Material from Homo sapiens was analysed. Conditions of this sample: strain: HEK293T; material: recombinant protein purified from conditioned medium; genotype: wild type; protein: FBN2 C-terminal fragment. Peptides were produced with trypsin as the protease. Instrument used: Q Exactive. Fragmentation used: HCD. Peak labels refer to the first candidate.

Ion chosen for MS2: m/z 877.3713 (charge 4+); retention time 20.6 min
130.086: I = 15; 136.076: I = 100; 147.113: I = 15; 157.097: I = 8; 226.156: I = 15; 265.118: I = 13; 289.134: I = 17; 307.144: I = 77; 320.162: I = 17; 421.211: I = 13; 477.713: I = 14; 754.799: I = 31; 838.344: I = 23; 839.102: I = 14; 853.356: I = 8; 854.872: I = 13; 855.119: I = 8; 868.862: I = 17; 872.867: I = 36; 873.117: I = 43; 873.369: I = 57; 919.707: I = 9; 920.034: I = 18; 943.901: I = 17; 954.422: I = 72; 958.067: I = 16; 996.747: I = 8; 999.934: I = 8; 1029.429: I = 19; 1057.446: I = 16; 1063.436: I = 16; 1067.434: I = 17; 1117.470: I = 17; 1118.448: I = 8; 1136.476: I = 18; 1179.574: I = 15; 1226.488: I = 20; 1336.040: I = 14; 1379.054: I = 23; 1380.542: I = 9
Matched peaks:
m/z 147.113: y1 +K
m/z 307.144: y2 +C(cam)
m/z 954.422: y7
m/z 477.713: y7++
m/z 1179.574: y9 +PK
m/z 999.934: y16++
m/z 1379.054: y23++
m/z 919.707: y23+++
m/z 1029.429: y26+++ +TDI
m/z 1117.470: y28+++ +YT
m/z 838.344: y28++++
m/z 1136.476: y29+++ +G
m/z 157.097: b2 +VG
m/z 320.162: b3 +Y
m/z 421.211: b4 +T
m/z 130.086: y1-NH3
m/z 289.134: y2-H2O
m/z 1067.434: y17-H2O++
m/z 872.867: parent-H2O++++
m/z 873.117: parent-NH3++++
m/z 226.156: internal PK
m/z 265.118: internal YT
m/z 136.076: immonium Y
m/z 873.369: parent-NH3++++ isotope
m/z 920.034: y23+++ isotope
Candidate: VGYTTDISGTSC(cam)IDLDEC(cam)SQSPKPC(cam)NYIC(cam)K plus a calcium ion in place of two protons (+37.947 Da), site not determined
Probability correct: 0.40
Competing matches: nothing close